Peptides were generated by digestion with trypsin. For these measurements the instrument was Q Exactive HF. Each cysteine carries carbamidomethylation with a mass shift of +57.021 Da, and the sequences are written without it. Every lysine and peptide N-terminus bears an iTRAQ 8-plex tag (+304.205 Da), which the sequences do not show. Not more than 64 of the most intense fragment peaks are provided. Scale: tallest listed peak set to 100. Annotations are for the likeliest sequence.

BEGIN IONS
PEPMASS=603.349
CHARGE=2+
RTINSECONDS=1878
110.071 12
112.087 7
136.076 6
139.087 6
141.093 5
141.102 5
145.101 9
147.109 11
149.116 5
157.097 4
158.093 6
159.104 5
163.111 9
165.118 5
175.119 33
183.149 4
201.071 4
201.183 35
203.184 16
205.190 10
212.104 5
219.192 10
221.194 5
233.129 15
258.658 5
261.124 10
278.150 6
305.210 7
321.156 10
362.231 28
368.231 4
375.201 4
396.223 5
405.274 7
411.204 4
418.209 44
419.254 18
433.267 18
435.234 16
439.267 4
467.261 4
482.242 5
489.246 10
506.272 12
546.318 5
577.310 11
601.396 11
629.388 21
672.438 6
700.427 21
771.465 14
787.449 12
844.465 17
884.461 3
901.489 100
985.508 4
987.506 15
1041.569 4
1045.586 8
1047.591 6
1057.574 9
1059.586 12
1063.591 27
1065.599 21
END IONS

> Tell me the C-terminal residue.
The residue is arginine (R).

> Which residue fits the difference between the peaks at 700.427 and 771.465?
Taking the difference yields 71.038, in agreement with alanine (A), residue mass 71.037.

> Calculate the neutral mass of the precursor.
The m/z less the proton mass (1.00728), all multiplied by 2, is 1204.683 Da.

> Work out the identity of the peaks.
ion	m/z
y3-17	418.21
y1	175.12
b1	362.23
b5	700.43
b4	629.39
b2	419.25
y8	844.47
y3	435.23
b6	771.47
y4	506.27
y7	787.45
y5	577.31
a4	601.40
y2-17	321.16
y4-17	489.25
whole tag	305.21
imm. R-17	112.09
y1-17	158.09
imm. Y	136.08

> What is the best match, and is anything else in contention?
GGPLAAPYR, very strong, 99%

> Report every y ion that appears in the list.
y1, y3, y4, y5, y7 and y8.

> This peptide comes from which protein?
Carbonic anhydrase (CA3, A0A452ECP7), residues 81 to 89; it is shared, with other genes numbering 1.